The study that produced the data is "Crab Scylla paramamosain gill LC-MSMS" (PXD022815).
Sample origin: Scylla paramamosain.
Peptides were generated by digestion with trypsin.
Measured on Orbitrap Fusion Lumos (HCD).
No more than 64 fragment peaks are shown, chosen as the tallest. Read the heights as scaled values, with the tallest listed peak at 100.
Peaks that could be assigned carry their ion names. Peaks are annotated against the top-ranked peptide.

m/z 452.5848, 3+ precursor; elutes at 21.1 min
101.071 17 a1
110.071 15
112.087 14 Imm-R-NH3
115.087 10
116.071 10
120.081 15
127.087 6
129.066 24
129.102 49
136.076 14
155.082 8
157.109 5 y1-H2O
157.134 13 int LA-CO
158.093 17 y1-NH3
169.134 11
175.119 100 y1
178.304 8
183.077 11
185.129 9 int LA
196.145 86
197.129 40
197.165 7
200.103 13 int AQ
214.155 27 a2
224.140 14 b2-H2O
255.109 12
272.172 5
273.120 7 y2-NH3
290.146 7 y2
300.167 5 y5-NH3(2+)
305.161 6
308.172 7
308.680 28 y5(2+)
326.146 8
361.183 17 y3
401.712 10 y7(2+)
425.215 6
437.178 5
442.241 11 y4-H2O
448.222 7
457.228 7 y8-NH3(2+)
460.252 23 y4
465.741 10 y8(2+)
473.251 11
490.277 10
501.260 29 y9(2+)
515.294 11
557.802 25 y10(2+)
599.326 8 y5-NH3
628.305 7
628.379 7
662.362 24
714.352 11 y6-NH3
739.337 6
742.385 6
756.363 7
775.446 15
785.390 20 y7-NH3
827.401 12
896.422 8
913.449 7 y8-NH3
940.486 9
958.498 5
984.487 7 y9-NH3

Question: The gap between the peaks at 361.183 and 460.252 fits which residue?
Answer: The residue matching the gap of 99.069 is valine (V), residue mass 99.068.

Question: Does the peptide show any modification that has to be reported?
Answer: Negative.

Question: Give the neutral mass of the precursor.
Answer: Result 1354.733 Da; calc: (m/z − 1.00728) × 3.

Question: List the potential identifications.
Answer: QILAQADRVADR
Conf.: 0.99

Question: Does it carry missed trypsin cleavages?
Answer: 1, on the C-terminal side of R8.

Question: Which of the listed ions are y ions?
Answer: y1, y2, y3, y4, y5, y7, y8, y9 and y10.